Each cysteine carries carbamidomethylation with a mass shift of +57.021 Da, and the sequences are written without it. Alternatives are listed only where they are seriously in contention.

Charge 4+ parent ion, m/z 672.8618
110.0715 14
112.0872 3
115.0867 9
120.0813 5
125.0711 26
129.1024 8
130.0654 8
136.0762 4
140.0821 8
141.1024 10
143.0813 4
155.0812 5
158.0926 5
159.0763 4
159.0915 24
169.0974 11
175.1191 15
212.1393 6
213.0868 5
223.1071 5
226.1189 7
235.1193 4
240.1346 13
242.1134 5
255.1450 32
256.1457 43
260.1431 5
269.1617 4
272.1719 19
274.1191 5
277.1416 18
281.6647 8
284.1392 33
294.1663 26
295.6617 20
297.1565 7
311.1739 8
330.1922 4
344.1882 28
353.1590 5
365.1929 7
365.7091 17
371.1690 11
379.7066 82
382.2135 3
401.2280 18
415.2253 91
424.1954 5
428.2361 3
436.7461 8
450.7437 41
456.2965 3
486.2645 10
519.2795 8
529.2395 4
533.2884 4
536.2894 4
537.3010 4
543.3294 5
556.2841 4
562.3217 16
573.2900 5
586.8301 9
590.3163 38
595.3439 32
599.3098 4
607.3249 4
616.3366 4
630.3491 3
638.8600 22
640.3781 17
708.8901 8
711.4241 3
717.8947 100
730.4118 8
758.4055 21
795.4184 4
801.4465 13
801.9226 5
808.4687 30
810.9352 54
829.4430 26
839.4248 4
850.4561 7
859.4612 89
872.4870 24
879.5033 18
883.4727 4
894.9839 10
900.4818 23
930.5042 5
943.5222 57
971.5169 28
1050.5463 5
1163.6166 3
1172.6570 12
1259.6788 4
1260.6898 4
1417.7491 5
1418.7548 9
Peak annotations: 175.1191 = y1, 272.1719 = y2, 456.2965 = y4, 543.3294 = y5, 640.3781 = y6, 808.4687 = y8, 879.5033 = y9, 595.3439 = y12++, 638.8600 = y13++, 717.8947 = y15++, 810.9352 = y16++, 859.4612 = y17++, 894.9839 = y18++, 930.5042 = y19++, 294.1663 = b2, 519.2795 = b4, 260.1431 = b4++, 590.3163 = b5, 295.6617 = b5++, 344.1882 = b6++, 758.4055 = b7, 379.7066 = b7++, 829.4430 = b8, 415.2253 = b8++, 900.4818 = b9, 450.7437 = b9++, 971.5169 = b10, 486.2645 = b10++, 158.0926 = y1-NH3, 255.1450 = y2-NH3, 1172.6570 = y12-NH3, 586.8301 = y12-NH3++, 1259.6788 = y13-NH3, 630.3491 = y13-NH3++, 1417.7491 = y15-NH3, 708.8901 = y15-H2O++, 801.9226 = y16-H2O++, 850.4561 = y17-H2O++, 277.1416 = b2-NH3, 573.2900 = b5-NH3, 562.3217 = a5, 730.4118 = a7, 801.4465 = a8, 872.4870 = a9, 943.5222 = a10, 115.0867 = int(AA-CO), 141.1024 = int(AP-CO), 143.0813 = int(AA), 155.0812 = int(PG), 159.0763 = int(SA), 169.0974 = int(AP), 226.1189 = int(PQ), 240.1346 = int(APA), 242.1134 = int(SPG), 256.1457 = int(PW-CO), 274.1191 = int(WS), 284.1392 = int(PW), 297.1565 = int(PQA), 311.1739 = int(APAA), 353.1590 = int(PWS-H2O), 371.1690 = int(PWS), 529.2395 = int(PWSAS), 537.3010 = int(PAPSAL), 110.0715 = imm(H), 112.0872 = imm(R-NH3), 159.0915 = imm(W), 1260.6898 = y13-NH3 13C
Candidates, best first:
1. HRPQAPAAAAPWSASPGRAPAPSALPR 0.99
PTMs: none
Neutral mass: 2687.418 Da
Order not shown by the fragments: H1-R2, P3-Q4, S13-A14, P16-R18, P20-A21, A24-L25

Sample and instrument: Sample details: run type: standard. Fragmentation = HCD. These are synthetic peptides, not a digest.